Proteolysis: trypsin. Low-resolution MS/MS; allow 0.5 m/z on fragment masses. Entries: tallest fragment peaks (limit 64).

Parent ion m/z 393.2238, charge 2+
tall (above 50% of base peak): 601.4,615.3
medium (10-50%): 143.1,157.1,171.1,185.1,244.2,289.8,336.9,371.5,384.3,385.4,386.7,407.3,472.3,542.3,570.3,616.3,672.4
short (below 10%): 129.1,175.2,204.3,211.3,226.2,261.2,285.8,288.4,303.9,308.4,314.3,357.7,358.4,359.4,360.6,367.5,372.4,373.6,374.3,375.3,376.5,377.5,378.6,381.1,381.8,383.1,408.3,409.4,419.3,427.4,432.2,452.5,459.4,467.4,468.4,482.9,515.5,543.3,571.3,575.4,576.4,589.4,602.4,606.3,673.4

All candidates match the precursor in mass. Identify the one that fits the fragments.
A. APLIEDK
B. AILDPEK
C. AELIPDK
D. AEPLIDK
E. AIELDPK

Answer: E (AIELDPK). Tally of matched b and y ions: 1 for A, 5 for B, 5 for C, 3 for D and 9 for E.

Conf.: confident, 98%
Fragment annotation:
mz,ion
129.1,y1-H2O
157.1,a2
185.1,b2
226.2,y2-H2O
244.2,y2
314.3,b3
384.3,parent-H2O^2+
427.4,b4
472.3,y4
542.3,b5
543.3,b5 M+1
601.4,y5
602.4,y5 M+1